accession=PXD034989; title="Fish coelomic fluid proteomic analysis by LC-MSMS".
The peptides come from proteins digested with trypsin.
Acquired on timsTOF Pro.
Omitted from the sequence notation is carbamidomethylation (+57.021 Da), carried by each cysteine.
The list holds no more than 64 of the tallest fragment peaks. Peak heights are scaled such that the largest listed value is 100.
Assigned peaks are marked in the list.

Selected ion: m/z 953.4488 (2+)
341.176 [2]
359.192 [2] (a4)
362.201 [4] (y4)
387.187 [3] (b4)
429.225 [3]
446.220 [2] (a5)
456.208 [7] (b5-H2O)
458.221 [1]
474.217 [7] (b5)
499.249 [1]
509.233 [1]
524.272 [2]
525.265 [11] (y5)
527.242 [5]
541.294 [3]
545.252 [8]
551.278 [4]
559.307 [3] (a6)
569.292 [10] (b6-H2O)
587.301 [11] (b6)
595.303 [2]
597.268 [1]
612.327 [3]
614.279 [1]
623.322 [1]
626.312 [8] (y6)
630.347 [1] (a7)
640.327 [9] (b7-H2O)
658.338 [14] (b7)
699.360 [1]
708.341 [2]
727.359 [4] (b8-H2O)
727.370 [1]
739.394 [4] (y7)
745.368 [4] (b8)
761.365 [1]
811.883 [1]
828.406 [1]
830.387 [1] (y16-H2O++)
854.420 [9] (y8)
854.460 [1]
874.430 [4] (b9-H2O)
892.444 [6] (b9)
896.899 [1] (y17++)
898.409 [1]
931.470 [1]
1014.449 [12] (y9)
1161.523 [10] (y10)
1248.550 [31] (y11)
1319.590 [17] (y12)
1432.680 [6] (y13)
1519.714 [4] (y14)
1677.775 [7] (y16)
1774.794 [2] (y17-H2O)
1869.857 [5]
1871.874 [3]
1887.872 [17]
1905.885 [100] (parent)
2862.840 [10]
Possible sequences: {"LDGTSLASFCDLTYGGTK": 0.99}
Formula: C82H128N20O30S
Precursor mass error: +0.2 ppm
From protein: C1q domain-containing protein (c1qb, A0A8K9XB47)
Residues: 179-196
Measured neutral mass: 1904.883 Da
Residues whose order the peaks leave open: G3-T4, G15-K18